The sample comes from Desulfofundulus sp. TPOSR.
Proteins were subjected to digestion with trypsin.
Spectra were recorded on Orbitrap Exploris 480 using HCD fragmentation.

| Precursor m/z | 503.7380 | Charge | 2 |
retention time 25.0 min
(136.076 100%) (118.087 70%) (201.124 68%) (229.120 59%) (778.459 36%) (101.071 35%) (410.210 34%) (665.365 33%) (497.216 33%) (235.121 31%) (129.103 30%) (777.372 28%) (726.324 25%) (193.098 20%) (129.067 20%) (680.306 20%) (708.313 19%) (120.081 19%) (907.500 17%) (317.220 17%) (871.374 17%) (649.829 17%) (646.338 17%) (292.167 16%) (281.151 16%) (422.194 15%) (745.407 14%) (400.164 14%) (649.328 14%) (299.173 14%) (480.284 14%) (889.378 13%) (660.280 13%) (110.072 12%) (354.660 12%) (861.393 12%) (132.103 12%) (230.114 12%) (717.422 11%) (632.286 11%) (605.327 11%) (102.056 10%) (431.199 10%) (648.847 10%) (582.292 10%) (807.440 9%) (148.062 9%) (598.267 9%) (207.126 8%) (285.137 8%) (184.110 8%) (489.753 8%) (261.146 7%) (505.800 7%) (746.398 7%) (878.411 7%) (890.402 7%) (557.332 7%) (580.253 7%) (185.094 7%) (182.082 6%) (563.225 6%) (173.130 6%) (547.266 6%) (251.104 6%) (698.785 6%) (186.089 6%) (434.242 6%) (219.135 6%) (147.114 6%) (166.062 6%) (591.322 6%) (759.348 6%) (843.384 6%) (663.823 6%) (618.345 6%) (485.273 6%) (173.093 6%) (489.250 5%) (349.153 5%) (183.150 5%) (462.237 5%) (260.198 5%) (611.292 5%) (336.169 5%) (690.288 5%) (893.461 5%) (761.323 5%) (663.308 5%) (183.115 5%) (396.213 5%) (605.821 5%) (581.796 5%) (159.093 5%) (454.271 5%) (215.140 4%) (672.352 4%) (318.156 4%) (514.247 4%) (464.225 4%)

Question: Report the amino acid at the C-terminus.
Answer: Valine (V)

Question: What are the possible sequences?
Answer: GATPHFDYV
Confidence: 99%
Next best: -

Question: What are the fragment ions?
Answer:
118.087 y1
281.151 y2
680.306 y5
878.411 y7
129.067 b2
230.114 b3
464.225 b5
611.292 b6
726.324 b7
889.378 b8
759.348 y6-H2O
708.313 b7-H2O
354.660 b7-H2O++
871.374 b8-H2O
101.071 a2
861.393 a8
318.156 int(TPH-H2O)
336.169 int(TPH)
400.164 int(HFD)
497.216 int(PHFD)
563.225 int(HFDY)
660.280 int(PHFDY)
110.072 imm(H)
120.081 imm(F)
136.076 imm(Y)

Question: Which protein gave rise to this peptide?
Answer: 6,7-dimethyl-8-ribityllumazine synthase (ribH, A0A6N7IVU4, Desulfofundulus thermobenzoicus), residues 85 to 93; number of other genes with the same peptide: 1.